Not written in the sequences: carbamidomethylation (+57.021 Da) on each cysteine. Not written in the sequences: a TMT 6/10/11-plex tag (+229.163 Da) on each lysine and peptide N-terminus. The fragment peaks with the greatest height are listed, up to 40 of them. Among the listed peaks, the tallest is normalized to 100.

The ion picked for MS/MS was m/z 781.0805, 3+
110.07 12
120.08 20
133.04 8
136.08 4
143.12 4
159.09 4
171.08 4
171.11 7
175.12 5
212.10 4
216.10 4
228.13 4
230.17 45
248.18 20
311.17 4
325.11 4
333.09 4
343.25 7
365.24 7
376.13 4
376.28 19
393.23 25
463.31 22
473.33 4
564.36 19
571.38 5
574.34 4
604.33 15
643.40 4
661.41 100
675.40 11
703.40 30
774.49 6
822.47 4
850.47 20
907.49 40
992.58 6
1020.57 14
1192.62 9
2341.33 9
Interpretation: YPNVFGIGDCTNLPTSK
Estimated probability: 99%
Mods: only the fixed ones
Formula: C99[13C]8H167N23[15N]2O31S
Monoisotopic mass: 2340.2190 Da
Share of listed intensity explained: 86%
Backbone bonds with an ion: 12 of 16
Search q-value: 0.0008
Protein's organism: Homo sapiens
Measured neutral mass: 2340.220 Da
Residues whose order the peaks leave open: P2-N3, G8-D9, C10-N12
Peaks accounted for:
y(4) 661.41
cleaved tag 230.17
b(6) 907.49
b(4) 703.40
b(1) 393.23
y(2) 463.31
F immonium 120.08
b(5) 850.47
y(1) 376.28
y(3) 564.36
b(3) 604.33
b(7) 1020.57
a(4) 675.40
b(9) 1192.62
C(cam) immonium 133.04
a(1) 365.24
GI internal 171.11
y(5) 774.49
a(7) 992.58
y(4)-H2O 643.40
TN internal 216.10
a(5) 822.47
Y immonium 136.08
PNV internal 311.17
GDC internal 333.09
PN internal 212.10
NL internal 228.13
CTN internal 376.13
GI-CO internal 143.12

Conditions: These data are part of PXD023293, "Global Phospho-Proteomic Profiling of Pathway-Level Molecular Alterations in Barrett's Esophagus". This sample is of Homo sapiens origin. Conditions of this sample: material: esophageal biopsy; multiplexed: Barrett's esophagus, paired adjacent normal and non-Barrett's control biopsies. Proteins were cut into peptides with trypsin. Data acquired on Q Exactive HF-X. Fragment m/z values are singly charged equivalents where a charge could be assigned, and as recorded otherwise.